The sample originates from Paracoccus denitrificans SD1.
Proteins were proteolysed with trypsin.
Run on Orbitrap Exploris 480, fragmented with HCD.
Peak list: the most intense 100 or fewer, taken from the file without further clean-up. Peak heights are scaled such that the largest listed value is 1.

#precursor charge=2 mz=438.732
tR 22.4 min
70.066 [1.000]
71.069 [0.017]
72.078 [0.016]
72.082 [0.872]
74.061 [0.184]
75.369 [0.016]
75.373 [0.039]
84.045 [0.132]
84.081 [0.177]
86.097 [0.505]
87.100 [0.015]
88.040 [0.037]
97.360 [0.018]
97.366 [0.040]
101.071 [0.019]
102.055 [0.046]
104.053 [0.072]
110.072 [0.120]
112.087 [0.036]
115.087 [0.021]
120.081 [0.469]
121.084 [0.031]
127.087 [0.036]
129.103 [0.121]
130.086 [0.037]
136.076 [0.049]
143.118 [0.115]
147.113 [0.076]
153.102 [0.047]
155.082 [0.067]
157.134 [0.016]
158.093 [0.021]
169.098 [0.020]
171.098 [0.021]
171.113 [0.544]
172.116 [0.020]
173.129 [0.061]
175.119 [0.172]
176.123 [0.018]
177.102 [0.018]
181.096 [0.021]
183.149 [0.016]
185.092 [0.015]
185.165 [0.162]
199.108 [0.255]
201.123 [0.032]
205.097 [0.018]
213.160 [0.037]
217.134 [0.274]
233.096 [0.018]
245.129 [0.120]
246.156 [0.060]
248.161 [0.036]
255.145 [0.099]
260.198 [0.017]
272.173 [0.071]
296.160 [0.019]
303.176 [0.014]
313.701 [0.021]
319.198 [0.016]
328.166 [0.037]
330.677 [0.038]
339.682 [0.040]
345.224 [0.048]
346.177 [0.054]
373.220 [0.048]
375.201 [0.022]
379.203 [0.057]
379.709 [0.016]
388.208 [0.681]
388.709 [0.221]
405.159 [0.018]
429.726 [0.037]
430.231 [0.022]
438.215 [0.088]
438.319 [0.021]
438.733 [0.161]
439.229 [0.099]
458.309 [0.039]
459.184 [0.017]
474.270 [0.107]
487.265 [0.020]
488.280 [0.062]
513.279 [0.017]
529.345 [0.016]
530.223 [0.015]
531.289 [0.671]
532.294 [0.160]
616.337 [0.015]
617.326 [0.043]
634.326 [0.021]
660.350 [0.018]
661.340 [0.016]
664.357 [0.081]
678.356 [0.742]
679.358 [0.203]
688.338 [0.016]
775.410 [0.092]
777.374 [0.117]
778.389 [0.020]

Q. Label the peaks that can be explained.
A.
imm P	70.07
imm P 13C	71.07
a1	74.06
imm R-NH3	112.09
imm F	120.08
imm F 13C	121.08
y1-NH3	158.09
a2	171.11
a2 13C	172.12
y1	175.12
y1 13C	176.12
internal-FG-CO	177.10
b2-H2O	181.10
b2	199.11
internal-FG	205.10
internal-PF-CO	217.13
internal-PF	245.13
y2-NH3	255.15
y2	272.17
b3-H2O	328.17
y6-H2O++	330.68
y6++	339.68
b3	346.18
y3	373.22
y7-H2O++	379.20
y7++	388.21
y7++ 13C	388.71
parent-H2O++	429.73
parent-H2O++ 13C	430.23
parent++	438.73
y4	474.27
y5-H2O	513.28
y5	531.29
y5 13C	532.29
y6-H2O	660.35
y6	678.36
y6 13C	679.36
y7	775.41

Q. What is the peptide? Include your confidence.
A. TPFGTTPR, probability 99%

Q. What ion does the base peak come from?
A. You are looking at imm P at m/z 70.066, which corresponds to the immonium ion of proline.

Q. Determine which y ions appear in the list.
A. y1, y2, y3, y4, y5, y6 and y7.

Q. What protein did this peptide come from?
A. Lipoprotein releasing system, transmembrane protein, LolC/E family (Pden_1840, A1B343), residues 194 to 201.

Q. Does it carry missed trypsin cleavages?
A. No missed cleavages.